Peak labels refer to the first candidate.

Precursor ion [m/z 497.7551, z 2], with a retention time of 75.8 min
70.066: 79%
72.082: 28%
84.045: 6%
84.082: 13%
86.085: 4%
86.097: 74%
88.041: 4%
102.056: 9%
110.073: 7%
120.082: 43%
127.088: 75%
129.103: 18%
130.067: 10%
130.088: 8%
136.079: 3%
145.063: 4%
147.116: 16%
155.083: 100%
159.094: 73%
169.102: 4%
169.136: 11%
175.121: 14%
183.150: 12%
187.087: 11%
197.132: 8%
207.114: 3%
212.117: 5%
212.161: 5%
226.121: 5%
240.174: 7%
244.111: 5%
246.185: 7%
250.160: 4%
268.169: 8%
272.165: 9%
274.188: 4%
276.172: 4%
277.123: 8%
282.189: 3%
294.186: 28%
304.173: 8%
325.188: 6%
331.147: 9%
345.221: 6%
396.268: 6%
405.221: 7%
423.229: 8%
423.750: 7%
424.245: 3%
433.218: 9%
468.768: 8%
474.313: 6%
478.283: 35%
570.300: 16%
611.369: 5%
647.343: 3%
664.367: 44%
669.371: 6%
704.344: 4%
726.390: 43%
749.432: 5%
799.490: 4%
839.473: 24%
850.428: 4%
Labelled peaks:
72.082  imm V
120.082  imm F
145.063  b2+
159.094  imm W
175.121  y1+
274.188  y2+
331.147  b3+
478.283  y4+
647.343  y5-NH3+
664.367  y5+
850.428  y6+
Call: SGWWGFVR
Estimated confidence: 75%
Observed mass: 993.496 Da

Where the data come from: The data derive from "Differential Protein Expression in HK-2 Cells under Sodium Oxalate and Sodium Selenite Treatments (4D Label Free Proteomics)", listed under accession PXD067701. Organism: Homo sapiens. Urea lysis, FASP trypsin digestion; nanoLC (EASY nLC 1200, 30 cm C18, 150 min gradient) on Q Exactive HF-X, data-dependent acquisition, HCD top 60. Sample conditions: strain: HK-2; material: cells. The sample was digested using trypsin. Fragmentation used: HCD.